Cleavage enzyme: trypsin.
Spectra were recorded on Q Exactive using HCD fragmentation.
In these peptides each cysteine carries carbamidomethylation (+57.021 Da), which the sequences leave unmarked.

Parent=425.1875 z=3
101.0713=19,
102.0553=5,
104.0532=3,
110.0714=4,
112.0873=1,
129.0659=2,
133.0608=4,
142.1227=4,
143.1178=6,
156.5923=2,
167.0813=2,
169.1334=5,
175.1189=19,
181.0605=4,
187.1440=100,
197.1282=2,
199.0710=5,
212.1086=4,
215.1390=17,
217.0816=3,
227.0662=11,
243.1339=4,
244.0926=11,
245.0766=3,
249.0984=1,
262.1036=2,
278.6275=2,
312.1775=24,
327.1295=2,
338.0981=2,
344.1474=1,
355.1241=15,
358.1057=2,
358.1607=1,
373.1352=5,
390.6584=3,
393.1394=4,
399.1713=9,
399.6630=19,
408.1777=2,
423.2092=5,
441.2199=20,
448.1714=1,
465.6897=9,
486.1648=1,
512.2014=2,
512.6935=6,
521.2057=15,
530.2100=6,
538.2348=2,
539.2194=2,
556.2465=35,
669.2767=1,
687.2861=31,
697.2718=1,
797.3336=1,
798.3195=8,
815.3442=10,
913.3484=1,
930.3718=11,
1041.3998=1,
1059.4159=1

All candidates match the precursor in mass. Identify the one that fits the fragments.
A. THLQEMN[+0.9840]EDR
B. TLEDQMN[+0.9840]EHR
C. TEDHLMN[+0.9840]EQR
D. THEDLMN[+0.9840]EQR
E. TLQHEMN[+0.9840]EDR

Pick B, TLEDQMN[+0.9840]EHR. Matched b and y ion counts: 1 for A, 15 for B, 1 for C, 1 for D and 4 for E.

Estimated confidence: firm, 99%
Marked peaks:
101.0713: imm Q
102.0553: imm E
104.0532: imm M
110.0714: imm H
112.0873: imm R-NH3
156.5923: y2^2
175.1189: y1
187.1440: a2
197.1282: b2-H2O
212.1086: y3-H2O^2
215.1390: b2
217.0816: internal ED-CO
227.0662: internal ED-H2O
243.1339: internal LE
244.0926: internal DQ
245.0766: internal ED
278.6275: y4^2
312.1775: y2
344.1474: y5^2
355.1241: internal EDQ-H2O
358.1607: internal LED
373.1352: internal EDQ
399.1713: y6-H2O^2
399.6630: y6-NH3^2
408.1777: y6^2
423.2092: y3-H2O
441.2199: y3
465.6897: y7^2
521.2057: y8-H2O^2
530.2100: y8^2
538.2348: y4-H2O
539.2194: y4-NH3
556.2465: y4
669.2767: y5-H2O
687.2861: y5
797.3336: y6-H2O
798.3195: y6-NH3
815.3442: y6
913.3484: y7-NH3
930.3718: y7
1041.3998: y8-H2O
1059.4159: y8